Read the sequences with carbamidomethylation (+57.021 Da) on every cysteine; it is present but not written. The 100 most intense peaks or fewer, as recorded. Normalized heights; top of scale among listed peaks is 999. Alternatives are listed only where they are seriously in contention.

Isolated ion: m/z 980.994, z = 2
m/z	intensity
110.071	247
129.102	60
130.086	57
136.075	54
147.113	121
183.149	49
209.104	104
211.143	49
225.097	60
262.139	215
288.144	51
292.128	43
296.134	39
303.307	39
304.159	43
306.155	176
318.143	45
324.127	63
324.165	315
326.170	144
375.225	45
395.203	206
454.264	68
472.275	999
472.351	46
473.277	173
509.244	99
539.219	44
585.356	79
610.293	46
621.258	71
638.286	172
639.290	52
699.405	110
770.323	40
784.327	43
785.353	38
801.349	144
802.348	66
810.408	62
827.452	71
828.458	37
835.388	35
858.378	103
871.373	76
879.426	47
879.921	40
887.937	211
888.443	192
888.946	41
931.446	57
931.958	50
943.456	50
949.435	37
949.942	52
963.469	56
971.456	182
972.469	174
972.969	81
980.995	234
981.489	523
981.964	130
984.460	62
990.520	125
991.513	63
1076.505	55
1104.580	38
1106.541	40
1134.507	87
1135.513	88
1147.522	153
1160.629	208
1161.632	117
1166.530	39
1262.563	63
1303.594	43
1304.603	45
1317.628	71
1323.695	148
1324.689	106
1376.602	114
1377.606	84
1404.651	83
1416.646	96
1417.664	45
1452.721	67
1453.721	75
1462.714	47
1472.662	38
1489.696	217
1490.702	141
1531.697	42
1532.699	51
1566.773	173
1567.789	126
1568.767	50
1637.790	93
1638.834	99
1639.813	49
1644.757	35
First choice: VSHANEYGLYQNLPLDK - confident
Mods: none; Molecular formula: C88H133N23O28; Backbone bonds with an ion: 16 of 16
Ion assignments: [(110.07, "Imm-H"), (129.10, "y1-H2O"), (130.09, "y1-NH3"), (136.08, "Imm-Y"), (147.11, "y1"), (183.15, "internal-LP-CO"), (209.10, "internal-HA"), (211.14, "internal-LP"), (225.10, "internal-SH"), (262.14, "y2"), (292.13, "internal-YQ"), (296.13, "internal-SHA"), (306.16, "b3-H2O"), (324.17, "b3"), (326.17, "internal-PLD"), (375.23, "y3"), (395.20, "b4"), (454.26, "y4-H2O"), (472.28, "y4"), (473.28, "y4 13C"), (509.24, "b5"), (585.36, "y5"), (610.29, "a6"), (621.26, "b6-NH3"), (638.29, "b6"), (639.29, "b6 13C"), (699.41, "y6"), (784.33, "b7-NH3"), (785.35, "b14-NH3²⁺"), (801.35, "b7"), (802.35, "b7 13C"), (810.41, "y14-H2O²⁺"), (827.45, "y7"), (828.46, "y7 13C"), (858.38, "b8"), (879.43, "y15-NH3²⁺"), (879.92, "y15-NH3²⁺ 13C"), (887.94, "y15²⁺"), (888.44, "y15²⁺ 13C"), (888.95, "y15²⁺ 13C2"), (931.45, "y16²⁺"), (943.46, "a9"), (971.46, "b9"), (981.00, "parent²⁺"), (981.49, "parent²⁺ 13C"), (990.52, "y8"), (1134.51, "b10"), (1135.51, "b10 13C"), (1160.63, "y10"), (1161.63, "y10 13C"), (1262.56, "b11"), (1323.70, "y11"), (1324.69, "y11 13C"), (1376.60, "b12"), (1377.61, "b12 13C"), (1452.72, "y12"), (1453.72, "y12 13C"), (1472.66, "b13-NH3"), (1489.70, "b13"), (1490.70, "b13 13C"), (1566.77, "y13"), (1567.79, "y13 13C"), (1568.77, "b14-H2O"), (1637.79, "y14")]
Further peaks fit a co-eluting peptide: VNSEQSGIYITSYTDER [z=2] - y2 304.16, y6 770.32, y7 871.37, y8 984.46, y9 1147.52, y11 1317.63, y12 1404.65

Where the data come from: The sample was digested using trypsin. Which fragmentation method? HCD.